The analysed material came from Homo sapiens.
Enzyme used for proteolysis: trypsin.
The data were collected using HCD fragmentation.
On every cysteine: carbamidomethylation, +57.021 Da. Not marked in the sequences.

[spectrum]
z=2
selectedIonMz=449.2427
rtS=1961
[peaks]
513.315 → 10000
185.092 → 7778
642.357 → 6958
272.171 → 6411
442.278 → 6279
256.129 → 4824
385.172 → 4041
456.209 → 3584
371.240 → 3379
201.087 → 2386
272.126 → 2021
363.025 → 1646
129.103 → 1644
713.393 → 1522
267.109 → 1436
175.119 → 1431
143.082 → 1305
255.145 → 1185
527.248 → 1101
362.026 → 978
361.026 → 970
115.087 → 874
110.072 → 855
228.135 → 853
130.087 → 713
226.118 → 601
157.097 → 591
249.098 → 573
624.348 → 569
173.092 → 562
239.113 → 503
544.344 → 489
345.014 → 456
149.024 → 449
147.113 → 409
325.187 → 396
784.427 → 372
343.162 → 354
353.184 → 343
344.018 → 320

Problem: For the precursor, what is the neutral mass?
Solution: 896.471 Da, from (m/z − 1.00728) × 2.

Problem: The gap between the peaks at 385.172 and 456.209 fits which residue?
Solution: Between the peaks lies a gap of 71.037, matching alanine (A), for which the residue mass is 71.037.

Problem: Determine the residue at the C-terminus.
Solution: R = arginine.

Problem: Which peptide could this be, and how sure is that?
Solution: {"[Acetyl]-AAAEAAVPR": 0.99}

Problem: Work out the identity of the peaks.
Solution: 175.12 is y1 | 272.17 is y2 | 371.24 is y3 | 442.28 is y4 | 513.32 is y5 | 642.36 is y6 | 713.39 is y7 | 784.43 is y8 | 185.09 is b2 | 256.13 is b3 | 385.17 is b4 | 456.21 is b5 | 527.25 is b6 | 255.15 is y2-17 | 624.35 is y6-18 | 157.10 is a2 | 228.14 is a3 | 115.09 is AA-28 internal | 143.08 is AA internal | 173.09 is AE-28 internal | 201.09 is AE internal | 272.13 is AAE internal | 343.16 is AAEA internal

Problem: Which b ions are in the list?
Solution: b2, b3, b4, b5 and b6.